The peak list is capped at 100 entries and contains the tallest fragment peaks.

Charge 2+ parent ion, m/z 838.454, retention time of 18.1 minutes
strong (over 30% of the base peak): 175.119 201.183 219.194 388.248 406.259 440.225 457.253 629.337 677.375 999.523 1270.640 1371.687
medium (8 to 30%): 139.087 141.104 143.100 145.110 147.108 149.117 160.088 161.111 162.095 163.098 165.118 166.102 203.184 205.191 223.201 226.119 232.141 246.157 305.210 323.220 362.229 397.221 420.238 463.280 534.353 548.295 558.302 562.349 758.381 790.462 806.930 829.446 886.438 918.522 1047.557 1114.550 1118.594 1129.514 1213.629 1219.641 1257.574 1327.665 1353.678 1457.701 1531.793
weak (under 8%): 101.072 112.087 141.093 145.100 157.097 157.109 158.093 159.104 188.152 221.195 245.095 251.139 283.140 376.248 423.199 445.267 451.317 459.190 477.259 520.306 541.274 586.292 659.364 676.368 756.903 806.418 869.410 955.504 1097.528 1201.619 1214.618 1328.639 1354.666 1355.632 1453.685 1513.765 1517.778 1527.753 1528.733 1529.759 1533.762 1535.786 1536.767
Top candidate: (itraq8)-TGVDLQEATPQGR (probable, 90%)
Elemental formula: C63[13C]7H118N21[15N]O25; Calculated monoisotopic mass: 1674.8844 Da; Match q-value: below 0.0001; Protein: small monomeric GTPase (A0A3Q1FL43); Organism: Acanthochromis polyacanthus; Residues the ladder does not order: P10-Q11
Assigned peaks: 101.072 immonium Q | 112.087 immonium R-NH3 | 157.097 int GV | 157.109 y1-H2O+ | 158.093 y1-NH3+ | 175.119 y1+ | 226.119 int PQ | 232.141 y2+ | 283.140 int PQG | 305.210 cleaved tag | 406.259 b1+ | 440.225 y4-NH3+ | 445.267 b2-H2O+ | 457.253 y4+ | 463.280 b2+ | 534.353 a3+ | 541.274 y5-NH3+ | 558.302 y5+ | 562.349 b3+ | 629.337 y6+ | 659.364 b4-H2O+ | 677.375 b4+ | 758.381 y7+ | 790.462 b5+ | 829.446 precursor-H2O++ | 869.410 y8-NH3+ | 886.438 y8+ | 918.522 b6+ | 999.523 y9+ | 1047.557 b7+ | 1097.528 y10-NH3+ | 1114.550 y10+ | 1118.594 b8+ | 1213.629 y11+ | 1219.641 b9+ | 1270.640 y12+

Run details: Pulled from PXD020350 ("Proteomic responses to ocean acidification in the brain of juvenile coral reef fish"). Species of origin: Acanthochromis polyacanthus. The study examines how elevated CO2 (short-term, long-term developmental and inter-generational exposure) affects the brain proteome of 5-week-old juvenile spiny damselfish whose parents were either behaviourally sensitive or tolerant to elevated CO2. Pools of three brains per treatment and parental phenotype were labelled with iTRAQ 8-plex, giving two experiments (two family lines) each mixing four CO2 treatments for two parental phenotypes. Recorded for this sample: material: whole brain; time: juvenile, 5 weeks old; extract: protein, tryptic peptides, SCX fractionated; mixed channels: control and elevated CO2 (short-term, long-term, inter-generational) for sensitive and tolerant parental phenotypes. Enzymatic digestion was performed using trypsin. Acquisition instrument: Q Exactive HF.